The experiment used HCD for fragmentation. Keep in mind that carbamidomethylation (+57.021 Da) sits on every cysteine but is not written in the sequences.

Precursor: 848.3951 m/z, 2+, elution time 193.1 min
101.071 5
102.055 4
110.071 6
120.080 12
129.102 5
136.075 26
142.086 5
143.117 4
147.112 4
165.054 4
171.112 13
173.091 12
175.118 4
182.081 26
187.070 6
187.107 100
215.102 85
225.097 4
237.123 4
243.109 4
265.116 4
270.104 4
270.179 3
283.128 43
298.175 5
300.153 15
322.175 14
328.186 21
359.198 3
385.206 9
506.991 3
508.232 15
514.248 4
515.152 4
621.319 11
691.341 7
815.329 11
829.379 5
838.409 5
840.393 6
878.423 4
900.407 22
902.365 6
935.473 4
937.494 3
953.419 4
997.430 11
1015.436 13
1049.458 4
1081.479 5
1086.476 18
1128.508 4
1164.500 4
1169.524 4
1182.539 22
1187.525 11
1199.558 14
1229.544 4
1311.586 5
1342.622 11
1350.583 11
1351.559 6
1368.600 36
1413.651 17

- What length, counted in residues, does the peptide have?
  The peptide has 15 residues.

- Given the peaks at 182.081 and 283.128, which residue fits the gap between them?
  It works out to 101.047, which fits threonine (T) (residue mass 101.048).

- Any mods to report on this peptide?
  No, none.

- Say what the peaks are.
  182.081 [y1], 283.128 [y2], 691.341 [y6], 838.409 [y7], 1081.479 [y9], 1182.539 [y10], 1311.586 [y11], 1368.600 [y12], 215.102 [b2], 328.186 [b3], 385.206 [b4], 514.248 [b5], 1229.544 [b11], 1342.622 [b12], 1413.651 [b13], 265.116 [y2-H2O], 1350.583 [y12-H2O], 1351.559 [y12-NH3], 187.107 [a2], 143.117 [int(LG-CO)], 171.112 [int(LG)], 173.091 [int(AT)], 187.070 [int(GE)], 225.097 [int(HS)], 270.179 [int(VLG)], 300.153 [int(LGE)], 101.071 [imm(Q)], 102.055 [imm(E)], 110.071 [imm(H)], 120.080 [imm(F)], 136.075 [imm(Y)]

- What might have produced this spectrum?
  1. DVLGETQDFHSLATY (99%)

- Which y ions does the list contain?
  y1, y2, y6, y7, y9, y10, y11 and y12.

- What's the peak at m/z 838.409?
  The signal at m/z 838.409 corresponds to y7, namely the last 7 residues (FHSLATY), charge 1+.

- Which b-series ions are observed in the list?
  b2, b3, b4, b5, b11, b12 and b13.